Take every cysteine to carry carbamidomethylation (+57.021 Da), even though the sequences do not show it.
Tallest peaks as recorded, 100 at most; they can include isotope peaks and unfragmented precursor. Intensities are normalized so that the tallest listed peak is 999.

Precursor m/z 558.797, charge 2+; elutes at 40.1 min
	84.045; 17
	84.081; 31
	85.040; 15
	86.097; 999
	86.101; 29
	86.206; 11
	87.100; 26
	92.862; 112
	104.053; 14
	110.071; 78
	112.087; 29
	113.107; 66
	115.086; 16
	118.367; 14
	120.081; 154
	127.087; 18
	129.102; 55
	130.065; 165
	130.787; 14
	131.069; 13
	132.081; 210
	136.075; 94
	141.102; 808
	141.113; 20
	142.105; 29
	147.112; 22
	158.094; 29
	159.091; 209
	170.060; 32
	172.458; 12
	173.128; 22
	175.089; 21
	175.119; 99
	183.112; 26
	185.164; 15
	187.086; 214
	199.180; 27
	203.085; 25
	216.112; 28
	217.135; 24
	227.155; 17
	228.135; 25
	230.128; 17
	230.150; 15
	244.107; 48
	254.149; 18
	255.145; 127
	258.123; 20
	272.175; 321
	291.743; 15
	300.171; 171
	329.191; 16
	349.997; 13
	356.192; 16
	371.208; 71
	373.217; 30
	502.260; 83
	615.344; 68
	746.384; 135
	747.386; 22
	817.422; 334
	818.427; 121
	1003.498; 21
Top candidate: LWAMIETPR
How sure: 99%
Competing matches: none found
Modifications: none
Elemental formula: C51H81N13O13S
Calculated mass: 1115.5798 Da
Measured neutral mass: 1115.579 Da
Stretches of unproven order: none
Peak labels:
  86.097 Imm-L/I
  817.422 y7
  272.175 y2
  159.091 Imm-W
  300.171 b2
  746.384 y6
  255.145 y2-NH3
  818.427 y7 isotope
  175.119 y1
  502.260 y4
  371.208 b3
  615.344 y5
  373.217 y3
  158.094 y1-NH3
  112.087 Imm-R-NH3
  87.100 Imm-L/I isotope
  203.085 int(AM)
  747.386 y6 isotope
  1003.498 y8
  175.089 int(AM-CO)
  258.123 int(WA)
  84.045 Imm-E-H2O
  230.128 int(WA-CO)
  356.192 y3-NH3
  104.053 Imm-M

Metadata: Recorded for this sample: organism: bioreactor microbial community (Methylocystis, Pseudoxanthomonas, Meiothermus); treatment: methane with selenate as electron acceptor. The digesting enzyme was trypsin. The peptide ions were fragmented by HCD; the mass spectrometer was Q Exactive Plus.